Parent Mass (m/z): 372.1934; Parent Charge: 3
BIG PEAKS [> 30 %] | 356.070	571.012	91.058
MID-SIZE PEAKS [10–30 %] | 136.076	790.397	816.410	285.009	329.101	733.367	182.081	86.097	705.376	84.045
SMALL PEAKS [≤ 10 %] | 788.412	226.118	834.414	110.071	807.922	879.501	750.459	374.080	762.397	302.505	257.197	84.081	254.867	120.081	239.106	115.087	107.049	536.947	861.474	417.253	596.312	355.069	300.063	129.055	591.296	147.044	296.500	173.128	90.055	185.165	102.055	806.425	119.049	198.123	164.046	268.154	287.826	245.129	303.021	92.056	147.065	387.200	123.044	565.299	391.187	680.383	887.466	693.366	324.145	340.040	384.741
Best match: PQVDRHTVY [0.95]
PTMs: none | Molecular formula: C49H75N15O15 | Monoisotopic mass: 1113.5567 Da | Error: +1.5 ppm | Intensity explained: 29% | Protein match: MMS19 nucleotide excision repair protein homolog (MMS19, Q96T76) | Residues: 144-152 | Neutral mass: 1113.558 Da | Order not fixed by the main ion series: P1-Q2, D4-R5
Peak assignments: immonium Q-NH3 at 84.045 | immonium H at 110.071 | immonium Y at 136.076 | y1 at 182.081 | a2 at 198.123 | b2 at 226.118 | b5 at 596.312 | a6 at 705.376 | b6 at 733.367 | y6 at 790.397 | a7 at 806.425 | b7-H2O at 816.410 | b7 at 834.414

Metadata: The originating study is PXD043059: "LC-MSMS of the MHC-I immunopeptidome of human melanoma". Sample origin: Homo sapiens. A protease was not used on the sample before the peptides were measured. The data come from orbitrap.